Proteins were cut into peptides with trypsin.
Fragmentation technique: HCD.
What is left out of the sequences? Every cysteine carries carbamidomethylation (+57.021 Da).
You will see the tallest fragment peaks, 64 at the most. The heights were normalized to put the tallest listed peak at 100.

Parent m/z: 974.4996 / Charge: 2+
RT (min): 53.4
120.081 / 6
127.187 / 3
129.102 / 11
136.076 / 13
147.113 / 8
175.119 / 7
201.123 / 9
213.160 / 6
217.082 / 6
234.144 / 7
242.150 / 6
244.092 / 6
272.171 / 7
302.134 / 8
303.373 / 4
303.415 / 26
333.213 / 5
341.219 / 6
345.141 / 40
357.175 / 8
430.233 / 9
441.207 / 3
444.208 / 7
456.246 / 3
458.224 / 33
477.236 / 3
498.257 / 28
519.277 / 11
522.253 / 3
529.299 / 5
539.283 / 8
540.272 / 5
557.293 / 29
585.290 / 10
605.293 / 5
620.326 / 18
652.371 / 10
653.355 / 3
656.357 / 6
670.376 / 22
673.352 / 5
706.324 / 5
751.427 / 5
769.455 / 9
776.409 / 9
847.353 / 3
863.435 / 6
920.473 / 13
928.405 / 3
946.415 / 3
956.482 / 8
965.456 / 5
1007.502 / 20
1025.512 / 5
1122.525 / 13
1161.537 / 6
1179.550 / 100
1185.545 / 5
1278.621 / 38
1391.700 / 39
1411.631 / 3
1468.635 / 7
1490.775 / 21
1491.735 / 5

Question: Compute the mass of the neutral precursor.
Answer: 1946.985 Da, i.e. (m/z − 1.00728) × 2.

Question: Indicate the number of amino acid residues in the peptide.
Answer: The peptide is 20 residues long.

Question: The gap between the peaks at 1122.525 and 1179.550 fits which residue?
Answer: A gap of 57.025 fits glycine (G), residue mass 57.021.

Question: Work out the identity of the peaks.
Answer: 129.102 y1-H2O, 147.113 y1, 201.123 internal VT, 213.160 internal IV, 217.082 b2, 234.144 y2, 242.150 internal QI, 244.092 internal DQ, 333.213 y3, 341.219 internal QIV, 345.141 b3, 357.175 internal DQI, 456.246 internal DQIV, 458.224 b4, 519.277 y5, 529.299 a5, 539.283 b5-H2O, 540.272 b5-NH3, 557.293 b5, 620.326 y6, 652.371 b6-H2O, 653.355 b6-NH3, 670.376 b6, 776.409 y8, 920.473 y10, 1007.502 y11, 1122.525 y12, 1161.537 y13-H2O, 1179.550 y13, 1278.621 y14, 1391.700 y15, 1490.775 y16

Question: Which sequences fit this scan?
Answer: {"TDQIVLVGDSGSGVTGEVSK": "99%"}

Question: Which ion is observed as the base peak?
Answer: mz=1179.550; ion=y13; description=the last 13 residues (GDSGSGVTGEVSK), charge 1+

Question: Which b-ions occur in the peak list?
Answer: b2, b3, b4, b5 and b6.